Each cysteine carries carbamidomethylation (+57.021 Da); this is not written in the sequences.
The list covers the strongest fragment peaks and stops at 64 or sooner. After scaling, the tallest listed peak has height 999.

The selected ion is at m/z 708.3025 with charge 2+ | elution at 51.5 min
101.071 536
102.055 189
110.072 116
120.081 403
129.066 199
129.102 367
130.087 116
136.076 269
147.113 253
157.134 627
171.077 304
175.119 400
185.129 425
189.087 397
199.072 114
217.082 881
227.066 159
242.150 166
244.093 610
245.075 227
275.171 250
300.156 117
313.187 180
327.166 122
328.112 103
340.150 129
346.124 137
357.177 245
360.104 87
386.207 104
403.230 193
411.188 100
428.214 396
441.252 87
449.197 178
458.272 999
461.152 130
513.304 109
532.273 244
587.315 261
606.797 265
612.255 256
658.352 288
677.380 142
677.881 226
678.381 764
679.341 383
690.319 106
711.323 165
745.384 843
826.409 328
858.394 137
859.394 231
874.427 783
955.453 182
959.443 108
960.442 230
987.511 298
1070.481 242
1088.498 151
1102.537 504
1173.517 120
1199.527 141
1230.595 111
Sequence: TDEDQ[Deamidated]FFEQGAK
Match confidence: confident
Calculated mass: 1414.5889 Da
Precursor mass error: +1.1 ppm
Matched intensity: 32%
Backbone bonds with an ion: 9 of 11
Protein match: 60S ribosomal protein L6 (Esi_0055_0025, D7G468)
Position in protein: 119-130
Precursor neutral mass: 1414.590 Da
Assignments: imm Q at 101.071, imm E at 102.055, imm F at 120.081, y1-H2O at 129.102, y1-NH3 at 130.087, y1 at 147.113, a2 at 189.087, b2-H2O at 199.072, b2 at 217.082, y3 at 275.171, b3-H2O at 328.112, b3 at 346.124, internal DED at 360.104, y4-NH3 at 386.207, y4 at 403.230, b4 at 461.152, y5 at 532.273, y6 at 679.341, y7 at 826.409, y8 at 955.453, y9 at 1070.481, y10 at 1199.527

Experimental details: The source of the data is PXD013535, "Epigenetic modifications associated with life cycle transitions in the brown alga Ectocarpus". Sampled organism(s): Ectocarpus siliculosus. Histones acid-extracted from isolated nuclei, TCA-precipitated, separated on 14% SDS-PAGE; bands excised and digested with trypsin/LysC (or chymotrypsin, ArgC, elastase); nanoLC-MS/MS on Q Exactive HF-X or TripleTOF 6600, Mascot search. Conditions of this sample: strain: Ec32; material: histones from isolated nuclei; extract: acid-extracted histones, SDS-PAGE gel band, protease digest. Digestion of the proteins employed trypsin. Setup: Q Exactive HF-X, HCD.